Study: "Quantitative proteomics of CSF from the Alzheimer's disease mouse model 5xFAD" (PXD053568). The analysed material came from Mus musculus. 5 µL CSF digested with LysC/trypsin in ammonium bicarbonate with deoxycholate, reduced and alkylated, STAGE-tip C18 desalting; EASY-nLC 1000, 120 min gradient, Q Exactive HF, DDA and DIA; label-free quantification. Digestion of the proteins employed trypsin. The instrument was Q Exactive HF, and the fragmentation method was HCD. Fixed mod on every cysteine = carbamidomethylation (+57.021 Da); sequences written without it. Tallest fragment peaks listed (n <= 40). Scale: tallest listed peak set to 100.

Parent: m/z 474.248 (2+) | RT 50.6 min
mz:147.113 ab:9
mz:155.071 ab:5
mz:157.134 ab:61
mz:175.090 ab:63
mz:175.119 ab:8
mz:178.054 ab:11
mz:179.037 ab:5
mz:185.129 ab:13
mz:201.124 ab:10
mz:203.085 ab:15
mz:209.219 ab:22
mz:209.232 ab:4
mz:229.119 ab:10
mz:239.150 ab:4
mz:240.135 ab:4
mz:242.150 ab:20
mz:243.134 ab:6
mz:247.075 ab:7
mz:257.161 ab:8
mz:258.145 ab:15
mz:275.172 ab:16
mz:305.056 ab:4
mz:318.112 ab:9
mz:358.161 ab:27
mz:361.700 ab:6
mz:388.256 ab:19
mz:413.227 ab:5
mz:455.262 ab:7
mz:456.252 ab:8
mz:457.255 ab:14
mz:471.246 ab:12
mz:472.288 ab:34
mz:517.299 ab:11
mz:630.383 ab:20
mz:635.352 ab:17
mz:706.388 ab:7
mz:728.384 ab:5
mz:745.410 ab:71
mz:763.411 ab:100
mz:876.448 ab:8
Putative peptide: AMDLELQK 99%
Mods: none
Molecular formula: C40H70N10O14S
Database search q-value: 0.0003
Protein match: Secretogranin-1 (Chgb, P16014)
Taxon: Mus musculus
Specificity: one end was not made by the enzyme
Annotation:
mz:147.113 ab:9 [y1]
mz:155.071 ab:5 [?]
mz:157.134 ab:61 [?]
mz:175.090 ab:63 [a2]
mz:175.119 ab:8 [?]
mz:178.054 ab:11 [?]
mz:179.037 ab:5 [?]
mz:185.129 ab:13 [?]
mz:201.124 ab:10 [?]
mz:203.085 ab:15 [b2]
mz:209.219 ab:22 [?]
mz:209.232 ab:4 [?]
mz:229.119 ab:10 [?]
mz:239.150 ab:4 [?]
mz:240.135 ab:4 [?]
mz:242.150 ab:20 [?]
mz:243.134 ab:6 [?]
mz:247.075 ab:7 [?]
mz:257.161 ab:8 [y2-H2O]
mz:258.145 ab:15 [y2-NH3]
mz:275.172 ab:16 [y2]
mz:305.056 ab:4 [?]
mz:318.112 ab:9 [b3]
mz:358.161 ab:27 [internal-DLE]
mz:361.700 ab:6 [?]
mz:388.256 ab:19 [y3]
mz:413.227 ab:5 [?]
mz:455.262 ab:7 [?]
mz:456.252 ab:8 [?]
mz:457.255 ab:14 [?]
mz:471.246 ab:12 [internal-DLEL]
mz:472.288 ab:34 [?]
mz:517.299 ab:11 [y4]
mz:630.383 ab:20 [y5]
mz:635.352 ab:17 [?]
mz:706.388 ab:7 [?]
mz:728.384 ab:5 [y6-NH3]
mz:745.410 ab:71 [y6]
mz:763.411 ab:100 [?]
mz:876.448 ab:8 [y7]